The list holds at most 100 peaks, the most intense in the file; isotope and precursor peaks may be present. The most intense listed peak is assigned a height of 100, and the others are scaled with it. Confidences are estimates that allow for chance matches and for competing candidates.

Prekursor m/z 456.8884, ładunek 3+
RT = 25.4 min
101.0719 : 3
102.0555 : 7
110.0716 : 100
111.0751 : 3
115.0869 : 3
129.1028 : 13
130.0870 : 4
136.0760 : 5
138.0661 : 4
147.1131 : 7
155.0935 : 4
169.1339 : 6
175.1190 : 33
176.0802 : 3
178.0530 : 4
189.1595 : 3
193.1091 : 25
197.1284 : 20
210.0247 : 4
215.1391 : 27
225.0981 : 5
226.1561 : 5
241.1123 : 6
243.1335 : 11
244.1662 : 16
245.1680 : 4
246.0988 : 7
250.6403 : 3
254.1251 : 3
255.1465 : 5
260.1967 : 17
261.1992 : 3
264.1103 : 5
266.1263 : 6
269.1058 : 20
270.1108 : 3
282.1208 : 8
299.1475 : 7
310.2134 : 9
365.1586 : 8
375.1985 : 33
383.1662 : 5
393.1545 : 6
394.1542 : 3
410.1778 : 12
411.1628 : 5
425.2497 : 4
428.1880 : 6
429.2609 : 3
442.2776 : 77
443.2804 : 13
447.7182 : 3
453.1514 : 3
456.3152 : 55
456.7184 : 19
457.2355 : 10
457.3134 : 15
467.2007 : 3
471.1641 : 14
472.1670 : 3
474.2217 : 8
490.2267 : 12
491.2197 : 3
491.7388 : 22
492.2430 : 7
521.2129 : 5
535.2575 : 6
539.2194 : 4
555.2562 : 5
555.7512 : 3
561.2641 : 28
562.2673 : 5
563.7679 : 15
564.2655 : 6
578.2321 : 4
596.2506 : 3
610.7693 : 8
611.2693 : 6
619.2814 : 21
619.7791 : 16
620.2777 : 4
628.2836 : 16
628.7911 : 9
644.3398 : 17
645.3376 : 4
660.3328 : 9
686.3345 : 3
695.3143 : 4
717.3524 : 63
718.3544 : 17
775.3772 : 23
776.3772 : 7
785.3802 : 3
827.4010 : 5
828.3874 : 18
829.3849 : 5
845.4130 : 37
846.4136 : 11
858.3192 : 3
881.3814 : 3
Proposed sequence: IEGSHQGVADAER
Confidence in the match: 99%
Not ruled out: none
Modified residues: none
Calculated monoisotopic mass: 1367.6430 Da
Intensity explained: 51%
Bonds covered: 11 of 12
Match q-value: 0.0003
Precursor neutral mass: 1367.643 Da
Peaks accounted for: 110.07 imm H, 717.35 y7+, 845.41 y8+, 375.20 y3+, 175.12 y1+, 561.26 y5+, 215.14 a2+, 491.74 y9++, 619.28 y12-H2O++, 828.39 y8-NH3+, 718.35 y7+ 13C, 619.78 y12-H2O++ 13C, 628.28 y12++, 563.77 y11++, 410.18 int. GSHQ, 490.23 y4+, 846.41 y8+ 13C, 243.13 b2+, 660.33 y6+, 628.79 y12++ 13C, 282.12 int. GSH, 492.24 y9++ 13C, 102.06 imm E, 564.27 y11++ 13C, 266.13 int. HQ, 535.26 y10++, 555.26 y11-NH3++, 562.27 y5+ 13C, 225.10 int. SH, 411.16 int. EGSH, 829.38 y8-NH3+ 13C, 827.40 y8-H2O+, 264.11 int. GSH-H2O, 620.28 y12-H2O++ 13C2, 111.08 imm H 13C, 101.07 imm Q

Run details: The proteins underwent trypsin digestion. How were the spectra acquired? On Q Exactive, using HCD.